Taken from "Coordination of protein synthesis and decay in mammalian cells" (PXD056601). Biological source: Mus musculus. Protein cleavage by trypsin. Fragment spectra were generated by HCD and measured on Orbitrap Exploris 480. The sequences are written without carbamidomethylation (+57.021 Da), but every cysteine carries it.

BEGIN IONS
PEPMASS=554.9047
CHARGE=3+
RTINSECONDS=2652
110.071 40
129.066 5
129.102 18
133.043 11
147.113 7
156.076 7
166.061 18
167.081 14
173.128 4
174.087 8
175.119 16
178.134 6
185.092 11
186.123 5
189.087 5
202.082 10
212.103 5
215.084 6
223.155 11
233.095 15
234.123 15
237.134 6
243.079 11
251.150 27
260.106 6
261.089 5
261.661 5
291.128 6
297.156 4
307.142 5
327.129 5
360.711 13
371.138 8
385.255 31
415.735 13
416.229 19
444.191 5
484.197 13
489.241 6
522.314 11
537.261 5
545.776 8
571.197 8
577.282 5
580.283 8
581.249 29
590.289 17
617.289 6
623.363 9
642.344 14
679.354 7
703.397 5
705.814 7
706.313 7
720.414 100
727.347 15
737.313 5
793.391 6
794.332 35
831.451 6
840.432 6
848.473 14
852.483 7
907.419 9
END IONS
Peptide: VHQGTGVNECPPCAH
Match probability: 0.90
Other candidates: none
Elemental formula: C67H103N23O23S2
Monoisotopic mass: 1661.7039 Da
Explained intensity: 17%
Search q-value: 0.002
Source protein: Collagen alpha-1(XVI) chain (Col16a1, Q8BLX7)
Protein positions: 307-321
Measured neutral mass: 1661.692 Da
Order taken from the database: V1-H2, Q3-G6, E9-C10, P12-A14
Peaks accounted for:
imm(H): 110.071
imm(C(cam)): 133.043
y1: 156.076
b2: 237.134
y5^2: 291.128
y4: 484.197
b6: 580.283
y5: 581.249
b7: 679.354
b8: 793.391